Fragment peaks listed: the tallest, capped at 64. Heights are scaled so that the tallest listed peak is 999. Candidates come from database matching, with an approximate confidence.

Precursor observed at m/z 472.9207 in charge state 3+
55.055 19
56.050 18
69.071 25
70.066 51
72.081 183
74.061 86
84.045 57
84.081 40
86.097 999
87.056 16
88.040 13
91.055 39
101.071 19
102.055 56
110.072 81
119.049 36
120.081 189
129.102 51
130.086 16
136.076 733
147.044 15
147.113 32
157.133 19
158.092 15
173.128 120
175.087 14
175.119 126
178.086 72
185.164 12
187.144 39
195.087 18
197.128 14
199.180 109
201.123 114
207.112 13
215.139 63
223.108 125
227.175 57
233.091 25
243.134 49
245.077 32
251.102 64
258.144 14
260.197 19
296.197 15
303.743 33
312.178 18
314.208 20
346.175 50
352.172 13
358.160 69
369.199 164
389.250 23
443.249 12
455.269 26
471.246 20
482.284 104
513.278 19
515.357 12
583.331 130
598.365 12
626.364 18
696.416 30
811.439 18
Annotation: y1 (175.119), y2 (312.178), y3 (369.199), y4 (482.284), y5 (583.331), y6 (696.416), y7 (811.439), b2 (251.102), y1-NH3 (158.092), y3-NH3 (352.172), b2-H2O (233.091), b3-H2O (346.175), a2 (223.108), SL-CO internal (173.128), IT-CO internal (187.144), GH internal (195.087), IT-H2O internal (197.128), LL-CO internal (199.180), SL internal (201.123), IT internal (215.139), LL internal (227.175), LE internal (243.134), ED internal (245.077), SLL-H2O internal (296.197), SLL internal (314.208), LED internal (358.160), SLLE internal (443.249), LLED internal (471.246), immonium T (74.061), immonium E-H2O (84.045), immonium L/I (86.097), immonium D (88.040), immonium E (102.055), immonium H (110.072), immonium Y (136.076)
Leading candidate: YSLLEDITLGHR (almost certain, 99%)
Formula: C63H101N17O20 | Calculated mass: 1415.7409 Da | Mass error: -0.4 ppm | Cleavages seen: 8 of 11 | From protein: DNA topoisomerase 4 subunit A (parC, A0ABN9YJ13)

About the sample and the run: The biological source of the sample is Fructobacillus tropaeoli. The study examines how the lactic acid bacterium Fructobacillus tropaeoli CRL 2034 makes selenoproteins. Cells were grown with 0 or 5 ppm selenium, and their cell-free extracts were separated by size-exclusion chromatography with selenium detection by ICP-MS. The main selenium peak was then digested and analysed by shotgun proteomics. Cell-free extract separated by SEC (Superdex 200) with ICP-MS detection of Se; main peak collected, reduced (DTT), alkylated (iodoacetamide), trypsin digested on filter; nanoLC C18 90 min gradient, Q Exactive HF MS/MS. Recorded for this sample: strain: CRL 2034; material: cell-free extract; medium: MRSf; time: 24 h growth; extract: size-exclusion chromatography selenium peak fraction, trypsin digest. Proteins were digested with trypsin. Peptides were fragmented with HCD and the spectra were recorded on Q Exactive HF.